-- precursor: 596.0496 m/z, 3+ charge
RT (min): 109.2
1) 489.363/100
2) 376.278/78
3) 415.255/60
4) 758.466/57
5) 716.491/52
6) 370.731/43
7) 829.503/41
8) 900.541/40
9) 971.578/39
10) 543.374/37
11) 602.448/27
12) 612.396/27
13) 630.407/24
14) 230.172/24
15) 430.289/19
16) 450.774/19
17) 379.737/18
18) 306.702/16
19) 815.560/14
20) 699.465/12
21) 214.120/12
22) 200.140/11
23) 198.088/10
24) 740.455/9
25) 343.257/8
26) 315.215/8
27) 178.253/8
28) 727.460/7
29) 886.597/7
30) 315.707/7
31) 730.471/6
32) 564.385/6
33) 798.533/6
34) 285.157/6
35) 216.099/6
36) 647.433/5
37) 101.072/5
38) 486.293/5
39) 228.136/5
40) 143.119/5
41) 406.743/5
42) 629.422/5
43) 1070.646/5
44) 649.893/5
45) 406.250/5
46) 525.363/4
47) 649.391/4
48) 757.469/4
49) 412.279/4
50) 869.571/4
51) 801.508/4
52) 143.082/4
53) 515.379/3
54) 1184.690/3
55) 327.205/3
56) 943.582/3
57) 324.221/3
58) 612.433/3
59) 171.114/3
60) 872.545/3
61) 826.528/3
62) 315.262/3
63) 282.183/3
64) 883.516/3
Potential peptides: {"(tmt)-LSLSQAAAVNLLK(tmt)": "99%"}
Modifications: a TMT 6/10/11-plex tag on the N-terminus and a TMT 6/10/11-plex tag on K13 | Elemental formula: C75[13C]8H146N18[15N]2O22 | Calculated mass: 1785.1130 Da | Mass error: +7.8 ppm | Cleavages seen: 12 of 12 | From protein: Putative transcriptional regulator (Dhaf_4703, B8FXU7) | Position in protein: 399-411 | Organism: Desulfitobacterium hafniense | Order not shown by the fragments: none
Peak identities: imm Q 101.072, int(AA) 143.082, int(AV-CO) 143.119, int(AV) 171.114, int(SQ-H2O) 198.088, int(NL-CO) 200.140, int(VN) 214.120, int(SQ) 216.099, int(NL) 228.136, tag ion 230.172, int(AVN) 285.157, a(1) 315.262, int(VNL) 327.205, b(1) 343.257, y(1) 376.278, b(2)-H2O 412.279, b(2) 430.289, y(2) 489.363, a(3) 515.379, b(3)-H2O 525.363, b(3) 543.374, y(3) 602.448, b(4)-H2O 612.396, b(4) 630.407, y(4)-NH3 699.465, y(4) 716.491, a(5) 730.471, b(5)-H2O 740.455, b(5) 758.466, y(5)-NH3 798.533, a(6) 801.508, y(5) 815.560, b(6) 829.503, y(6)-NH3 869.571, a(7) 872.545, b(7)-NH3 883.516, y(6) 886.597, b(7) 900.541, a(8) 943.582, b(8) 971.578, b(9) 1070.646, b(10) 1184.690

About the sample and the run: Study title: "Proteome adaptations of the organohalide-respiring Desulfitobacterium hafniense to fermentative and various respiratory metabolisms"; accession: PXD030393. Sample species: Desulfitobacterium hafniense DCB-2. The proteins were cleaved with trypsin. Mass spectrometer Orbitrap Fusion Lumos, fragmentation HCD.